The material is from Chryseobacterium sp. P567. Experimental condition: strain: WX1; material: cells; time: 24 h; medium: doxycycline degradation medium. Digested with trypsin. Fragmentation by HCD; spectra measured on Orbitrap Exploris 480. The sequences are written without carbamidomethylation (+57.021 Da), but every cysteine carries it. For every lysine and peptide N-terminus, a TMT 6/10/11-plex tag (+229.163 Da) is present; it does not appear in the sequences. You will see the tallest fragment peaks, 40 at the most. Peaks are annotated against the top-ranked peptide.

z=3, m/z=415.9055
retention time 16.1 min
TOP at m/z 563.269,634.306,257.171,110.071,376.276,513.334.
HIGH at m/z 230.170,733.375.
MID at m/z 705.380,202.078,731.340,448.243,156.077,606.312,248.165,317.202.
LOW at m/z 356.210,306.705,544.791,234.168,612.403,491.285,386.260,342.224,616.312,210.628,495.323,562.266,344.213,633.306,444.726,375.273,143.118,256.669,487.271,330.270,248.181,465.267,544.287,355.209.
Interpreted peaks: 110.071 [immonium H], 230.170 [cleaved tag], 257.171 [y_2++], 306.705 [y_3++], 317.202 [b_1], 342.224 [y_4++], 376.276 [y_1], 448.243 [b_2], 495.323 [y_2-H2O], 513.334 [y_2], 563.269 [b_3], 606.312 [a_4], 612.403 [y_3], 634.306 [b_4], 705.380 [a_5], 733.375 [b_5]
Candidate peptides:
#1 SMDAVHK (confidence 99%)
Chemical formula: C48[13C]8H94N12[15N]2O15S
Error: -0.5 ppm
Share of listed intensity explained: 88%
Bond coverage: 6 of 6
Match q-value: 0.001
Protein: tRNA modification GTPase MnmE (mnmE, A0A411DKM1)
Residues: 406-412
Neutral mass: 1244.695 Da
Order not fixed by the main ion series: none